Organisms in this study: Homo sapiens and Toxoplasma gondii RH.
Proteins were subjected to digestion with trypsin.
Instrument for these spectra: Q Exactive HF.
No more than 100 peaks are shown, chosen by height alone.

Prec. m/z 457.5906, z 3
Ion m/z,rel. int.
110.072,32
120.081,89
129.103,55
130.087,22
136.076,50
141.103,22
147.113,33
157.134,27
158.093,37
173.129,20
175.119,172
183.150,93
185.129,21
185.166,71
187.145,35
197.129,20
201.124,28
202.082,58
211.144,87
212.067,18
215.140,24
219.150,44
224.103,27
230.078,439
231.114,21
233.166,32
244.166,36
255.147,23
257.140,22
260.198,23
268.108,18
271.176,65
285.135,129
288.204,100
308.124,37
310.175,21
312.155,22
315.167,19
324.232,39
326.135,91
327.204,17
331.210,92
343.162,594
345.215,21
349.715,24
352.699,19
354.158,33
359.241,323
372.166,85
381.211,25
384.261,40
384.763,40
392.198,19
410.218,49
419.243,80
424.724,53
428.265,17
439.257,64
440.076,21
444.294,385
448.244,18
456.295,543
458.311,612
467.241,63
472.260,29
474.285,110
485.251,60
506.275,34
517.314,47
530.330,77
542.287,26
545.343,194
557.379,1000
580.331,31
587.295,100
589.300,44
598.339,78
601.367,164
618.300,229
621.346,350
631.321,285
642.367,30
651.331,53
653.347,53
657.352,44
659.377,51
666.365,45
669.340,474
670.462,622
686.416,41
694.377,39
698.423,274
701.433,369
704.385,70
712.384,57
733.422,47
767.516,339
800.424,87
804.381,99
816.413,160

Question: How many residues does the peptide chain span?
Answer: 12 amino acid residues.

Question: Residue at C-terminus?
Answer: Arginine, i.e. R.

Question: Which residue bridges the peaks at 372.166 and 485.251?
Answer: The match is leucine or isoleucine (L/I): gap 113.085, residue mass 113.084.

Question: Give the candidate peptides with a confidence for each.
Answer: FHSLLNNSVALR [high]

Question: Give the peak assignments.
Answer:
- 110.072: immonium H
- 120.081: immonium F
- 158.093: y1-NH3
- 175.119: y1
- 257.140: a2
- 271.176: y2-NH3
- 285.135: b2
- 288.204: y2
- 354.158: b3-H2O
- 359.241: y3
- 372.166: b3
- 467.241: b4-H2O
- 485.251: b4
- 542.287: b10 2+
- 545.343: y5
- 580.331: b5-H2O
- 598.339: b5
- 642.367: y6-NH3
- 659.377: y6
- 694.377: b6-H2O
- 712.384: b6